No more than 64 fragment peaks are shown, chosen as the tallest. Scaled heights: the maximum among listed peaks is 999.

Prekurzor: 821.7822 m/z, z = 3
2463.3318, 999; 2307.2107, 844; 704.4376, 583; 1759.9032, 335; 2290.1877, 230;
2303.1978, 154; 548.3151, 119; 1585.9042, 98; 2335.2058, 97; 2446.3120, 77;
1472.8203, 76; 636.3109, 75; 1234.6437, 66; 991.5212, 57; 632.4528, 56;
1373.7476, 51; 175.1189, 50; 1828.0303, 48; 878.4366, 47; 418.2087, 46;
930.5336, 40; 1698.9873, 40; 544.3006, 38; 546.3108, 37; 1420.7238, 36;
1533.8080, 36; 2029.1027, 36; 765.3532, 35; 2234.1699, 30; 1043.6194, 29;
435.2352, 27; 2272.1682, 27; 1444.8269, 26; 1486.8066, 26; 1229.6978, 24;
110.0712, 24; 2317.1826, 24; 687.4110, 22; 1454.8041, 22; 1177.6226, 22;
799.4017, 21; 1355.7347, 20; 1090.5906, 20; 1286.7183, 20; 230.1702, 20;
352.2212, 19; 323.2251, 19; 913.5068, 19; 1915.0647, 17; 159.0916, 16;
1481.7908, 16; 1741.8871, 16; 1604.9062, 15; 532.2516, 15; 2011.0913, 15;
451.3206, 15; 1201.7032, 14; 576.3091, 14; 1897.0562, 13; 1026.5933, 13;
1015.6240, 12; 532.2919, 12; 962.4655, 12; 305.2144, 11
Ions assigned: W immonium at 159.09 | y1 at 175.12 | intact tag at 305.21 | y3-NH3 at 418.21 | y3 at 435.24 | y4-NH3 at 532.25 | y5 at 636.31 | b3-NH3 at 687.41 | b3 at 704.44 | y6 at 765.35 | y7 at 878.44 | b5-NH3 at 913.51 | b5 at 930.53 | y8 at 991.52 | a6 at 1015.62 | b6-NH3 at 1026.59 | b6 at 1043.62 | y9 at 1090.59 | y10 at 1177.62 | a7 at 1201.70 | b7 at 1229.70 | y11 at 1234.64 | b8 at 1286.72 | b9-H2O at 1355.73 | b9 at 1373.75 | y12 at 1420.72 | a10 at 1444.83 | b10-H2O at 1454.80 | b10 at 1472.82 | y13 at 1533.81 | b11 at 1585.90 | b12 at 1698.99 | y15-H2O at 1741.89 | y15 at 1759.90 | b13 at 1828.03 | b14-H2O at 1897.06 | b14 at 1915.06 | b15-H2O at 2011.09 | b15 at 2029.10 | y17-NH3 at 2290.19 | precursor at 2463.33
First choice: RK[+304.2071]DPELWGSVLLESNPYR [99%]
PTMs: a TMTpro tag on K2
Chemical formula: C105[13C]7H176N28[15N]2O32
Explained intensity: 66%
Bond coverage: 13 of 17
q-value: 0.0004
Species: Rattus norvegicus
Precursor neutral mass: 2462.325 Da

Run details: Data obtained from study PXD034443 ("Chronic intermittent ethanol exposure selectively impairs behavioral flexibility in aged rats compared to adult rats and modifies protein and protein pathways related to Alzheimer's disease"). The biological material was derived from Rattus norvegicus. The sample: material: hippocampus; time: young adult (8 weeks old at start); tmt mix: ethanol gavage and water gavage rats; fraction: 3. Digest: trypsin. Instrument of acquisition: Q Exactive HF.